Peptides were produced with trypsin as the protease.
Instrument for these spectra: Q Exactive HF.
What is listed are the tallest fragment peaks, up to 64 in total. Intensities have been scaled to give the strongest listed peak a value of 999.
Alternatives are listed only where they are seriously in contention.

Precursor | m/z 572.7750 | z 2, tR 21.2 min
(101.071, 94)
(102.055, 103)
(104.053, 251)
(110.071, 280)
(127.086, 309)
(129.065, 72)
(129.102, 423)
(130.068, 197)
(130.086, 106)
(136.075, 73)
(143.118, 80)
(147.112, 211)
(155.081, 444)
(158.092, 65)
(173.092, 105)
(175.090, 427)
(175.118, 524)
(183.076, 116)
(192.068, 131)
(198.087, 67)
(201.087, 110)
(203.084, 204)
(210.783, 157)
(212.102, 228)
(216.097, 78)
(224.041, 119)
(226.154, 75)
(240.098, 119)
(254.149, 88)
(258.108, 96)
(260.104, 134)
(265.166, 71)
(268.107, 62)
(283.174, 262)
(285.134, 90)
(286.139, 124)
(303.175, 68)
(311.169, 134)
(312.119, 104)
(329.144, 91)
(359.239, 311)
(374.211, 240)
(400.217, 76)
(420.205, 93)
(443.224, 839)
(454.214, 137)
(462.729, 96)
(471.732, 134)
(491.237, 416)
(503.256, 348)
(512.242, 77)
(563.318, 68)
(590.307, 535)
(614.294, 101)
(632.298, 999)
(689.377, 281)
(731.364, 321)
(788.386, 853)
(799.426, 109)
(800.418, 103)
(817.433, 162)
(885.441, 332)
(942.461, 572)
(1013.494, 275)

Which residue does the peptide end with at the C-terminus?
Arginine (R).

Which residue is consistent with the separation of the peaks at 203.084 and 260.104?
Observed difference: 57.020. Matching residue: glycine (G). Residue mass: 57.021.

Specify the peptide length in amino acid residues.
11 residues.

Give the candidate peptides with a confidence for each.
* MAGPGVEEAQR - 0.99

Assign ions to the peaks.
101.071 → imm Q
102.055 → imm E
104.053 → imm M
127.086 → GP-CO internal
129.065 → AG internal
155.081 → GP internal
158.092 → y1-NH3
173.092 → EA-CO internal
175.090 → a2
175.118 → y1
183.076 → EA-H2O internal
201.087 → EA internal
203.084 → b2
212.102 → GPG internal
254.149 → PGV internal
260.104 → b3
286.139 → GVE internal
303.175 → y2
311.169 → GPGV internal
329.144 → EAQ internal
374.211 → y3
443.224 → y8++
462.729 → y9-H2O++
471.732 → y9++
503.256 → y4
614.294 → y5-H2O
632.298 → y5
731.364 → y6
788.386 → y7
885.441 → y8
942.461 → y9
1013.494 → y10

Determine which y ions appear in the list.
y1, y2, y3, y4, y5, y6, y7, y8, y9 and y10.

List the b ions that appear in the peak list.
b2 and b3.